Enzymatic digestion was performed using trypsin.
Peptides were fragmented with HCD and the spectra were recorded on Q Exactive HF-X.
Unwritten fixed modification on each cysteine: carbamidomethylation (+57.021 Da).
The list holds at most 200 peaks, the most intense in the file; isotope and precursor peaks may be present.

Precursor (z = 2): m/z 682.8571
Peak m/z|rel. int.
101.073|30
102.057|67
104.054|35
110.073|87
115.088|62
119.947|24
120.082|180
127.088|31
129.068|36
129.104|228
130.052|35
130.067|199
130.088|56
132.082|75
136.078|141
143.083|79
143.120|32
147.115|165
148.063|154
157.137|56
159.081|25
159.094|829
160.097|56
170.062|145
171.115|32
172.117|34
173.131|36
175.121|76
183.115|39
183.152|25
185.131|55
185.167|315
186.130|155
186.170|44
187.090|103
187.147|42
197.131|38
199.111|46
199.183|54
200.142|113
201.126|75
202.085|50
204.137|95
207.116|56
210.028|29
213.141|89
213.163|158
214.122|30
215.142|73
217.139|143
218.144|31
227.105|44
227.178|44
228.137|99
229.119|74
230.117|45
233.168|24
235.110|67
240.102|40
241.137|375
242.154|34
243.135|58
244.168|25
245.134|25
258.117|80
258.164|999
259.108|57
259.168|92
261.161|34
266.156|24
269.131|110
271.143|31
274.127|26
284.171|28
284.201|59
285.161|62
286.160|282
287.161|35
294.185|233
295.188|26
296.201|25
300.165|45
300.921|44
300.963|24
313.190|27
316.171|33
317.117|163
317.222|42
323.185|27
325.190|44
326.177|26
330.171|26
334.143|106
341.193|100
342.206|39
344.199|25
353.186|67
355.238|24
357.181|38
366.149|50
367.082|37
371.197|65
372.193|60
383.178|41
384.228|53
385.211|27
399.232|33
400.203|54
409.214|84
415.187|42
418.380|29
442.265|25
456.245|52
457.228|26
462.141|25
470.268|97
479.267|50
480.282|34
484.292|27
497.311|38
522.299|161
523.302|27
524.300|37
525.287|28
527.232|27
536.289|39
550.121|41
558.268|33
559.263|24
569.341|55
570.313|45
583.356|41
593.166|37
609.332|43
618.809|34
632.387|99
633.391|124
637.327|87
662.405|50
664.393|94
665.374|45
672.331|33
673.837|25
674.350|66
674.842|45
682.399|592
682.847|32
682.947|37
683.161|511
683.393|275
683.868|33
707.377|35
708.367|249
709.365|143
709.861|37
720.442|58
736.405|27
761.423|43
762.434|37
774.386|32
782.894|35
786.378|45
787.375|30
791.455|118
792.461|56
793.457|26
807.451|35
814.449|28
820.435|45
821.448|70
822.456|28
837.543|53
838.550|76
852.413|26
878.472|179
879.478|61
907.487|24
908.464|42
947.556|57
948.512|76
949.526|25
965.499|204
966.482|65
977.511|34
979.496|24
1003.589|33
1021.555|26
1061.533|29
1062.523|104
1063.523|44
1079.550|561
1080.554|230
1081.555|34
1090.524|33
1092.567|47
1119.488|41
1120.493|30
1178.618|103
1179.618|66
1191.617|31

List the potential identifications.
1) WVNSGIADLDFK (99%)

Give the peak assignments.
120.08  Imm-F
129.10  y1-H2O
130.09  y1-NH3
143.12  int(GI-CO)
147.12  y1
157.14  int(IA-CO)
159.09  Imm-W
160.10  Imm-W 13C
171.12  int(GI)
185.13  int(IA)
201.13  int(DL-CO)
202.09  int(NS)
214.12  int(VN)
229.12  int(DL)
242.15  int(GIA)
258.16  a2
259.11  int(NSG)
259.17  a2 13C
286.16  b2
287.16  b2 13C
294.19  y2
295.19  y2 13C
357.18  int(GIAD)
372.19  int(NSGI)
383.18  b3-NH3
400.20  b3
409.21  y3
415.19  int(ADLD)
522.30  y4
523.30  y4 13C
527.23  b5-NH3
637.33  y5
708.37  y6
709.37  y6 13C
821.45  y7
822.46  y7 13C
878.47  y8
879.48  y8 13C
965.50  y9
1061.53  y10-H2O
1062.52  y10-NH3
1063.52  y10-NH3 13C
1079.55  y10
1080.55  y10 13C
1081.56  y10 13C2
1178.62  y11
1179.62  y11 13C

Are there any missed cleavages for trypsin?
None present.

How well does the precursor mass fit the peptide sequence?
Against the calculated m/z of 682.8459, the error is +16.4 ppm.

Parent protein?
Transcriptional regulator (RAK27_00985, A0AAW9JUS6, Carnobacterium maltaromaticum), residues 97 to 108.